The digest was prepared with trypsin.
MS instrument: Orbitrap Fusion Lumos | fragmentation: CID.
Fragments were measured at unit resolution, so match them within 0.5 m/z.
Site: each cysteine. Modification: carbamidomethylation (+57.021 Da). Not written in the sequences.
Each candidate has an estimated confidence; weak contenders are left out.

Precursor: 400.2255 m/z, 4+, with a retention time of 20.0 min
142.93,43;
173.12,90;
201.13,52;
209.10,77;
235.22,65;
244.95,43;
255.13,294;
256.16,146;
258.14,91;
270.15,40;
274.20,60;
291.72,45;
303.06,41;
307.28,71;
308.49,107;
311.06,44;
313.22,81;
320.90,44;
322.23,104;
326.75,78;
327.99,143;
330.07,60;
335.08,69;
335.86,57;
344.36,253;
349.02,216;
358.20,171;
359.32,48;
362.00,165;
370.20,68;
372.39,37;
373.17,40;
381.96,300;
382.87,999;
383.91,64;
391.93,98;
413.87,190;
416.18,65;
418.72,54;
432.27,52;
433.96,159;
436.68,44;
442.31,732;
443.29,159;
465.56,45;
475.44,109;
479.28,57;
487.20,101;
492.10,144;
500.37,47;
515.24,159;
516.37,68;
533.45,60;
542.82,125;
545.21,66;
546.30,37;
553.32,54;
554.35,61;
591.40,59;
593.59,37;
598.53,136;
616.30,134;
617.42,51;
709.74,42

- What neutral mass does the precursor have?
  Computed: 1596.873 Da. Method: (m/z − 1.00728) × 4.

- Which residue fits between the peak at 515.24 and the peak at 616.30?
  The step is 101.06; threonine (T) has residue mass 101.05 and matches it.

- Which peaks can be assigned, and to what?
  y3+	382.87
y9++	442.31
y8++	413.87
b7++	358.20
y11+++	362.00
b5+	515.24
y10++	492.10
b6+	616.30
b15+++	475.44
b5++	258.14
b5+ 13C	516.37
b4+	416.18
y3+ 13C	383.91
y5+	553.32
b6+ 13C	617.42

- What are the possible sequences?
  ASRTVTVGSSVGLHAR
Posterior probability: 99%

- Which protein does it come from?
  Phosphocarrier protein HPr (H641_03667, U1EZU4), residues 2 to 17 (other genes whose proteins hold it: 1).

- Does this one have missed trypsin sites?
  1: after R3.

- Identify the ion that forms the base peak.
  At m/z 382.87 the ion is y3+, which denotes the last 3 residues (HAR), charge 1+.